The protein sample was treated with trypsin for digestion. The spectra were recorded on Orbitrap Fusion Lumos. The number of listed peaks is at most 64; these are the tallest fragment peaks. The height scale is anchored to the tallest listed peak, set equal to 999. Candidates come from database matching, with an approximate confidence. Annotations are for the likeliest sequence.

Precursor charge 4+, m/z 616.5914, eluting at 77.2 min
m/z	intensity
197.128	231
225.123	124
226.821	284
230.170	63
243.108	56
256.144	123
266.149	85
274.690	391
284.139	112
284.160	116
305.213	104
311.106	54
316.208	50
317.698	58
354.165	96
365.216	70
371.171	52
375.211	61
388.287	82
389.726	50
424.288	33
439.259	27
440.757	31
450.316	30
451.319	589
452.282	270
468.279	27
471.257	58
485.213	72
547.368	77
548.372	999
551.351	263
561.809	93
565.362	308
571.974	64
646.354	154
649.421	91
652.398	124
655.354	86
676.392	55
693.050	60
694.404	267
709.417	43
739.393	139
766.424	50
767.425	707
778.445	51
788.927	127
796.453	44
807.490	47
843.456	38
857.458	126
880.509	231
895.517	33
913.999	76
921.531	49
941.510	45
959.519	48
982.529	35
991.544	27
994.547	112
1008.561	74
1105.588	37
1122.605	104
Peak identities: 451.319 is y1 +K[TMTpro], 548.372 is y2 +P, 274.690 is y2(2+), 649.421 is y3 +T, 796.453 is y4 +M[Oxidation], 959.519 is y5 +Y, 452.282 is b1 +[TMTpro]-F, 551.351 is b2 +V, 652.398 is b3 +T, 767.425 is b4 +D, 880.509 is b5 +L, 994.547 is b6 +N, 1122.605 is b7 +Q, 316.208 is y3-H2O(2+), 778.445 is y4-H2O, 389.726 is y4-H2O(2+), 895.517 is y5-CH4SO, 941.510 is y5-H2O, 471.257 is y5-H2O(2+), 1105.588 is b7-NH3, 424.288 is a1, 197.128 is PV internal, 243.108 is NQ internal, 266.149 is PVS-H2O internal, 284.160 is PVS internal, 311.106 is YM[Oxidation] internal, 305.213 is cleaved tag
Ranked matches: {"[TMTpro]-FVTDLNQPVSVYM[Oxidation]TPK[TMTpro]": "99%"}
Chemical formula: C100[13C]14H181N21[15N]4O32S | Monoisotopic mass: 2462.3376 Da | Share of listed intensity explained: 60% | Backbone bonds with an ion: 12 of 15 | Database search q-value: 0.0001 | Residues the ladder does not order: P8-V11